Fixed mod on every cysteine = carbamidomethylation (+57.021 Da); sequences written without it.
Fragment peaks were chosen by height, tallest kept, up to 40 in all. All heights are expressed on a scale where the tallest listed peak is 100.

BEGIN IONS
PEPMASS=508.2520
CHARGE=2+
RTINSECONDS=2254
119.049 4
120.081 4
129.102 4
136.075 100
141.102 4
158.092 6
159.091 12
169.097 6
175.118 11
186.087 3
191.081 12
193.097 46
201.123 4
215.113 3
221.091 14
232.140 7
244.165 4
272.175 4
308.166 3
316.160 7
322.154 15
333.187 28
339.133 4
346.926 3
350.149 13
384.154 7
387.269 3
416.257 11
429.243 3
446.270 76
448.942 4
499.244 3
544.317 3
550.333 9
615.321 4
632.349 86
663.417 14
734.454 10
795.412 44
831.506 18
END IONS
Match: GYYWITGR, secure
Modifications: none
Theoretical neutral mass: 1014.4923 Da
Share of listed intensity explained: 79%
Bonds covered: 6 of 7
From protein: Acetyl-coenzyme A synthetase, cytoplasmic (ACSS2, Q9NR19)
Position in protein: 560-567
Taxon: Homo sapiens
Annotation: 175.12 is y1; 232.14 is y2; 333.19 is y3; 446.27 is y4; 632.35 is y5; 795.41 is y6; 221.09 is b2; 384.15 is b3; 158.09 is y1-NH3; 215.11 is y2-NH3; 316.16 is y3-NH3; 429.24 is y4-NH3; 615.32 is y5-NH3; 308.17 is y5-NH3(2+); 193.10 is a2; 499.24 is precursor-H2O(2+); 322.15 is int. YW-CO; 350.15 is int. YW; 136.08 is imm(Y); 159.09 is imm(W)

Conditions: Sample organism: Homo sapiens. Fragmentation was carried out by HCD.